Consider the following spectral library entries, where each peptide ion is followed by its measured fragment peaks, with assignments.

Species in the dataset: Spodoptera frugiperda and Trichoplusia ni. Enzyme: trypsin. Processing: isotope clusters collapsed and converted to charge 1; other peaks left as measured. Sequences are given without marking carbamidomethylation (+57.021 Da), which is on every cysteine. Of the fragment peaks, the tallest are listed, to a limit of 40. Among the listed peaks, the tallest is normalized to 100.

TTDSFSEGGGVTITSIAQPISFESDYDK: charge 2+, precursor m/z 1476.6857
Mz 120.0810 Int 7 "imm F"
Mz 129.1025 Int 5 "y(1)-H2O"
Mz 136.0759 Int 5 "imm Y"
Mz 147.1129 Int 6 "y(1)"
Mz 207.1127 Int 6 "SF-CO internal"
Mz 217.0811 Int 4 "TD internal"
Mz 235.1079 Int 6 "SF internal"
Mz 262.1400 Int 9 "y(2)"
Mz 300.1173 Int 7 "b(3)-H2O"
Mz 318.1279 Int 5 "b(3)"
Mz 387.1502 Int 7 "b(4)-H2O"
Mz 405.1651 Int 6 "b(4)"
Mz 425.2036 Int 14 "y(3)"
Mz 433.1730 Int 4
Mz 469.2026 Int 4
Mz 516.2073 Int 7
Mz 534.2191 Int 8 "b(5)-H2O"
Mz 540.2281 Int 6 "y(4)"
Mz 552.2357 Int 7 "b(5)"
Mz 574.2892 Int 6 "PISFE internal"
Mz 603.2358 Int 6
Mz 621.2490 Int 5 "b(6)-H2O"
Mz 627.2629 Int 24 "y(5)"
Mz 756.3026 Int 15 "y(6)"
Mz 776.3443 Int 10
Mz 903.3695 Int 22 "y(7)"
Mz 921.3650 Int 7 "b(10)-H2O"
Mz 939.3850 Int 6
Mz 990.4060 Int 42 "y(8)"
Mz 1054.4369 Int 6
Mz 1103.4788 Int 7 "y(9)"
Mz 1182.5273 Int 8 "y(10)-H2O"
Mz 1200.5426 Int 100 "y(10)"
Mz 1311.5786 Int 19 "y(11)-NH3"
Mz 1328.6031 Int 4 "y(11)"
Mz 1399.6410 Int 18 "y(12)"
Mz 1401.6324 Int 5
Mz 1599.7467 Int 7 "y(14)"
Mz 1700.7996 Int 15 "y(15)"
Mz 1914.9301 Int 7 "y(17)"
ID confidence: 99%

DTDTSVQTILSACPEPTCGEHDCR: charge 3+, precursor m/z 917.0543
Mz 110.0717 Int 7 "imm H"
Mz 133.0432 Int 19 "imm C(cam)"
Mz 144.0657 Int 8
Mz 171.0767 Int 8
Mz 175.1192 Int 9 "y(1)"
Mz 187.1439 Int 6 "TI-CO internal"
Mz 189.0872 Int 16 "a(2)"
Mz 199.0715 Int 17 "b(2)-H2O"
Mz 199.1079 Int 8 "PT internal"
Mz 212.1031 Int 8 "QT-H2O internal"
Mz 215.1391 Int 8 "TI internal"
Mz 217.0821 Int 26 "b(2)"
Mz 227.1027 Int 13 "PE internal"
Mz 228.1340 Int 6 "VQ internal"
Mz 230.1142 Int 6 "QT internal"
Mz 268.0932 Int 6
Mz 286.1037 Int 8
Mz 314.0987 Int 11 "b(3)-H2O"
Mz 319.1059 Int 6 "SAC internal"
Mz 325.1867 Int 9
Mz 332.1096 Int 9 "b(3)"
Mz 335.1493 Int 46 "y(2)"
Mz 387.1324 Int 12 "CPE internal"
Mz 415.1464 Int 7 "b(4)-H2O"
Mz 433.1534 Int 10 "b(4)"
Mz 484.1666 Int 12
Mz 502.1774 Int 13 "b(5)-H2O"
Mz 583.2336 Int 7
Mz 587.2358 Int 10 "y(4)"
Mz 601.2460 Int 12 "b(6)-H2O"
Mz 773.2979 Int 9 "y(6)"
Mz 933.3284 Int 7 "y(7)"
Mz 1131.4294 Int 100 "y(9)"
Mz 1260.4763 Int 6 "y(10)"
Mz 1357.5273 Int 97 "y(11)"
Mz 1517.5547 Int 27 "y(12)"
Mz 1675.6296 Int 20 "y(14)"
Mz 1788.7126 Int 17 "y(15)"
Mz 1954.9688 Int 6
Mz 2113.8936 Int 5 "y(18)-NH3"
ID confidence: 99%